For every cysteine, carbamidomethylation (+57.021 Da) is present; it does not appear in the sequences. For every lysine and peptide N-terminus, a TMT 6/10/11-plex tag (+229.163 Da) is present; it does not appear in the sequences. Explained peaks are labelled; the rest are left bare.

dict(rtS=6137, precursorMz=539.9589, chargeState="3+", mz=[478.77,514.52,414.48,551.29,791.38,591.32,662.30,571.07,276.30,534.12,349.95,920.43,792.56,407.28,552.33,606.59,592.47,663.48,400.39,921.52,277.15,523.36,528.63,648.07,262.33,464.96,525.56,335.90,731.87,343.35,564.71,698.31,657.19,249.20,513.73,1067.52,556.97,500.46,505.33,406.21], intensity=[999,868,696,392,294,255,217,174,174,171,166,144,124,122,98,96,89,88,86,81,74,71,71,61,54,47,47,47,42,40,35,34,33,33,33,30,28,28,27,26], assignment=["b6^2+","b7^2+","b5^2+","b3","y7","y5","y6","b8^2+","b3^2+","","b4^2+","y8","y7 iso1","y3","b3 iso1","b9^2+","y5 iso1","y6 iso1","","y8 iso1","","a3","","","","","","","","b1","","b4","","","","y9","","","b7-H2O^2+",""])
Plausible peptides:
#1 IAHFEEALATMR, probability 0.99
PTMs: only the fixed ones; Elemental formula: C69[13C]4H117N18[15N]O20S; Calculated monoisotopic mass: 1616.8548 Da; Bond coverage: 8 of 11; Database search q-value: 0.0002; Observed mass: 1616.855 Da; Residues whose order the peaks leave open: A2-H3, T10-R12

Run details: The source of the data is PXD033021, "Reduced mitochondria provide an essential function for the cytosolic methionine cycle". The sample derives from Paratrimastix pyriformis. Conditions of this sample: material: cells; tmt channels: differential centrifugation subcellular fractions (LOPIT). Digest: trypsin. MS instrument: Orbitrap Fusion | fragmentation: CID. Fragment tolerance: 0.5 m/z.